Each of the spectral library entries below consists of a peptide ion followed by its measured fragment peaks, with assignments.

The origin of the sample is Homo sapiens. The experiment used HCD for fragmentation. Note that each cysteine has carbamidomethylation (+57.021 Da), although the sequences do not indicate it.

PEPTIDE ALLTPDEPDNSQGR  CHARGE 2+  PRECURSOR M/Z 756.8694
120.0818 [2]
129.1030 [6]
130.0871 [1]
147.1140 [3]
157.1342 [11] [a2]
175.1192 [2] [y1]
185.1293 [28] [b2]
187.1451 [5] [int LT-CO]
197.1291 [2] [int LT-H2O]
199.1090 [2] [int TP]
201.1247 [2]
213.0877 [5] [int PD]
215.1401 [17] [int LT]
232.1412 [2] [y2]
253.1915 [4]
268.1670 [1]
286.1784 [4]
298.2136 [22] [b3]
328.2235 [3] [int LLT]
342.1304 [8] [int PDE]
354.2408 [2]
355.2358 [1]
381.2520 [5] [b4-H2O]
399.2625 [23] [b4]
443.1792 [4] [int TPDE]
447.2346 [2] [y4]
466.2588 [4]
549.2404 [3]
557.7449 [44] [y10(2+)]
561.2787 [9] [y5]
605.2820 [2]
608.2686 [19] [y11(2+)]
651.1885 [2]
655.8039 [8] [y12-H2O(2+)]
665.8344 [1]
666.3379 [1]
684.8758 [11]
690.6168 [25]
690.9538 [25]
691.2839 [10]
704.3505 [6]
712.3359 [1]
728.3936 [2]
739.3588 [2]
740.3785 [1] [b7]
747.8670 [7] [prec-H2O(2+)]
773.3563 [35] [y7]
832.4423 [4]
895.2637 [1]
902.4016 [18] [y8]
963.5010 [4]
986.9010 [4]
1017.4288 [9] [y9]
1018.4185 [2]
1035.4213 [7]
1036.4409 [2]
1062.6011 [1]
1078.9333 [2]
1114.4822 [100] [y10]
1139.3162 [2]
1171.5082 [4]
1215.5342 [18] [y11]
1271.6941 [2]
1328.6111 [4] [y12]
Probability: 99%

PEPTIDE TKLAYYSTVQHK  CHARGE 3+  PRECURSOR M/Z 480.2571
129.1017 [3] [y1-H2O]
131.0811 [8]
136.0753 [23] [Imm-Y]
143.1172 [1]
147.1126 [4] [y1]
157.1331 [35] [int LA-CO]
159.0762 [6]
185.1279 [28] [int LA]
200.1387 [2]
201.1232 [1] [int TV]
207.1122 [10] [int AY-CO]
235.1074 [7] [int AY]
275.2066 [4]
284.1713 [4] [y2]
299.1381 [22] [int YY-CO]
308.9699 [1]
327.1328 [8] [int YY]
348.1915 [2] [int LAY]
350.1917 [4] [y6(2+)]
391.8736 [2]
392.2058 [2]
394.2177 [2] [y3-H2O]
395.2042 [3] [y3-NH3]
397.8766 [1]
398.1679 [2] [int AYY]
403.8786 [50] [y10(3+)]
412.2272 [5] [y3]
414.1649 [1] [int YYS]
414.2152 [1] [b7(2+)]
431.7229 [25] [y7(2+)]
452.9948 [1]
495.2442 [2]
504.2494 [5] [y8-H2O(2+)]
511.3006 [7] [y4]
513.2544 [100] [y8(2+)]
522.6116 [1]
531.2639 [1]
539.7700 [3] [y9-H2O(2+)]
548.2939 [1]
548.6315 [2]
548.7727 [83] [y9(2+)]
554.2923 [8]
559.6233 [2]
565.6254 [6]
587.3184 [19]
603.3226 [1]
605.3138 [4] [y10(2+)]
606.6475 [2]
611.3317 [1]
612.3439 [9] [y5]
685.3293 [1]
693.8401 [3]
699.3759 [40] [y6]
709.4084 [1]
743.3747 [5]
766.4216 [3]
766.9197 [3]
830.9489 [2]
862.4402 [15] [y7]
Probability: 99%

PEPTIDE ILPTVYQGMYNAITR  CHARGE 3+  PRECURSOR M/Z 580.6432
120.0815 [24]
129.1029 [9]
136.0763 [100] [Imm-Y]
171.1132 [13] [int PT-CO]
173.1294 [4] [int TV-CO]
175.1198 [15] [y1]
181.0978 [30] [int PT-H2O]
185.0927 [7]
199.1090 [16] [int PT]
199.1813 [77] [a2]
200.1401 [8]
201.1245 [12] [int TV]
227.1760 [32] [b2]
256.1304 [6]
259.1409 [6] [y2-NH3]
276.1681 [26] [y2]
278.1135 [12] [int YN]
280.1668 [26] [int PTV-H2O]
292.1298 [9] [int YQ]
298.1778 [24] [int PTV]
299.1771 [4]
323.6642 [8]
349.1525 [7] [int YQG]
369.2037 [4] [y6(2+)]
389.2518 [36] [y3]
417.2149 [7]
419.8485 [11]
433.2452 [11]
438.5356 [7]
448.2206 [7] [int VYQG]
460.2900 [47] [y4]
461.2393 [11] [int PTVY]
463.9753 [7]
506.3370 [9] [b5-H2O]
518.2626 [8] [y9-H2O(2+)]
524.3467 [4] [b5]
557.3032 [10] [y5-NH3]
574.3333 [85] [y5]
589.3014 [10] [int PTVYQ]
628.3104 [12]
629.3051 [8]
646.3226 [26] [int PTVYQG]
701.3615 [6]
702.3683 [7]
720.3742 [15] [y6-NH3]
737.3965 [100] [y6]
748.8748 [6] [y13-NH3(2+)]
749.3718 [8] [y13-NH3(2+) M+1]
757.3854 [15] [y13(2+)]
759.4027 [7]
777.3638 [9]
827.0767 [8]
850.3631 [9]
868.4370 [18] [y7]
872.5045 [11]
903.5201 [8]
908.4337 [7] [y8-NH3]
925.4605 [75] [y8]
927.4522 [13]
1036.4889 [12] [y9-NH3]
1053.5175 [25] [y9]
1216.5807 [30] [y10]
1315.6622 [12] [y11]
1416.7009 [8] [y12]
Probability: 99%

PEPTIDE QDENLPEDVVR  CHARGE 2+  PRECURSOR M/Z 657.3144
110.0713 [4]
129.1020 [2]
133.0854 [12]
133.0936 [1]
136.0756 [1]
139.0749 [2]
147.0649 [2]
151.0956 [3]
157.1451 [1]
169.0851 [2]
173.1283 [2]
175.0596 [1]
175.1181 [8] [y1]
177.1119 [2]
195.1222 [5]
201.1222 [8]
215.0904 [2]
225.0507 [2]
226.0820 [4] [b2-H2O]
227.0649 [4] [b2-NH3]
227.1012 [13] [int PE]
243.0839 [2]
244.0911 [11] [b2]
246.5919 [2]
251.1490 [14]
253.1051 [3]
259.1168 [3]
268.1256 [2]
284.0070 [3]
286.1389 [9]
312.1184 [2]
315.0381 [11]
327.1371 [2]
330.1265 [8]
342.1288 [2] [int PED]
355.1262 [2] [b3-H2O]
356.1060 [4] [b3-NH3]
357.6898 [3] [y6(2+)]
364.2330 [39]
373.2533 [8] [y3]
392.2290 [3]
431.2384 [3]
442.1632 [3]
449.3208 [4]
464.9580 [3]
469.1660 [3] [b4-H2O]
470.1500 [12] [b4-NH3]
471.9873 [3]
477.3157 [20]
488.2777 [4] [y4]
496.9911 [4]
583.2356 [9] [b5-NH3]
617.3275 [3] [y5]
639.8023 [3]
648.3107 [24] [prec-H2O(2+)]
714.3744 [100] [y6]
827.4549 [10] [y7]
879.9001 [3]
941.5003 [10] [y8]
1070.5468 [8] [y9]
Probability: 90%

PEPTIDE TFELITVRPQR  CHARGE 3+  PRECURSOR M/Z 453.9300
120.0816 [11] [Imm-F]
134.9937 [1]
165.9157 [1]
175.1197 [6] [y1]
176.1077 [2]
177.1030 [2]
184.9774 [2]
199.1810 [1]
203.1181 [1]
213.9939 [1]
215.1397 [6] [int IT]
221.1293 [59] [a2]
239.0912 [1]
243.1350 [2] [int EL]
249.1243 [15] [b2]
255.0196 [2]
277.1193 [5] [int FE]
300.9569 [2]
305.9925 [5]
324.9597 [2]
350.9835 [2]
369.1258 [2]
378.1635 [2] [b3]
378.7275 [7] [y6(2+)]
379.2353 [1]
394.9416 [2]
400.2307 [3] [y3]
406.7953 [2]
411.1729 [1]
412.9556 [2]
413.2683 [1]
426.9041 [1]
430.9647 [2]
435.2718 [15] [y7(2+)]
455.9592 [2]
464.9699 [5]
465.9565 [3]
491.7509 [2]
491.8143 [40] [y8(2+)]
539.3147 [2]
547.3345 [11] [y9-H2O(2+)]
547.8293 [9]
556.3350 [100] [y4]
629.8703 [23] [y10(2+)]
638.3752 [2] [y5-NH3]
739.4247 [12] [y6-NH3]
852.5036 [5] [y7-NH3]
Probability: 99%

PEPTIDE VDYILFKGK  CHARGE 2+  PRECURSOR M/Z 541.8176
119.0500 [7]
120.0811 [17] [Imm-F]
129.1026 [45] [y1-H2O]
136.0762 [69] [Imm-Y]
143.1187 [6]
167.9372 [6]
169.0975 [13]
180.1713 [5]
187.1087 [13] [a2]
199.1816 [10]
204.1349 [11] [y2]
215.1031 [43] [b2]
249.1605 [17]
269.0013 [8]
276.1735 [12] [int FK]
332.2319 [16] [y3]
378.1682 [45] [b3]
392.1815 [11] [int DYI]
479.3007 [43] [y4]
491.2510 [8] [b4]
514.9193 [8]
550.6692 [8]
582.6777 [11]
592.3851 [100] [y5]
705.4688 [31] [y6]
868.5409 [28] [y7]
983.5702 [11] [y8]
Probability: 99%